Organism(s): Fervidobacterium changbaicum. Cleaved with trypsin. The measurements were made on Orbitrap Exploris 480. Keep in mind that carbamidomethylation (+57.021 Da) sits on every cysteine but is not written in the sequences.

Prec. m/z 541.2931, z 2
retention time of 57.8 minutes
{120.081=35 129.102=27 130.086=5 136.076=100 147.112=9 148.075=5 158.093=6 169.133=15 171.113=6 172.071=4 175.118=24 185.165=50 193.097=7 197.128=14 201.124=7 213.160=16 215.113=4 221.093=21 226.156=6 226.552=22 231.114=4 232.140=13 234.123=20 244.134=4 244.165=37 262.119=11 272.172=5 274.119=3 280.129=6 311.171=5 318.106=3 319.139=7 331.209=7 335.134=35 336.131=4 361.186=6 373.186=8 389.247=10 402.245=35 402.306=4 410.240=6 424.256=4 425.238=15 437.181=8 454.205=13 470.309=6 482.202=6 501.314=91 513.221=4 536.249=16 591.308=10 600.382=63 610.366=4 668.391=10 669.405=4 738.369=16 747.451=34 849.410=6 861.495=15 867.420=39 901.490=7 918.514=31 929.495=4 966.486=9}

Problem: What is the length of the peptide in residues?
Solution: The peptide has 10 residues.

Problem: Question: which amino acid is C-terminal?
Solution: It is arginine (R).

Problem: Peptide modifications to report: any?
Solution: No, none.

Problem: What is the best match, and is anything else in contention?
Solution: YGNFVVAVGR
Estimated confidence: almost certain, 99%

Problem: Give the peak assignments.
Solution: imm(F) = 120.081 | imm(Y) = 136.076 | y1-17 = 158.093 | VA internal = 171.113 | GN internal = 172.071 | y1 = 175.118 | a2 = 193.097 | y2-17 = 215.113 | b2 = 221.093 | y2 = 232.140 | NF-28 internal = 234.123 | NF internal = 262.119 | b3-17 = 318.106 | GNF internal = 319.139 | y3 = 331.209 | b3 = 335.134 | NFV internal = 361.186 | y4 = 402.245 | a4 = 454.205 | b4 = 482.202 | y5 = 501.314 | y6 = 600.382 | y7 = 747.451 | y8 = 861.495 | y9-17 = 901.490 | y9 = 918.514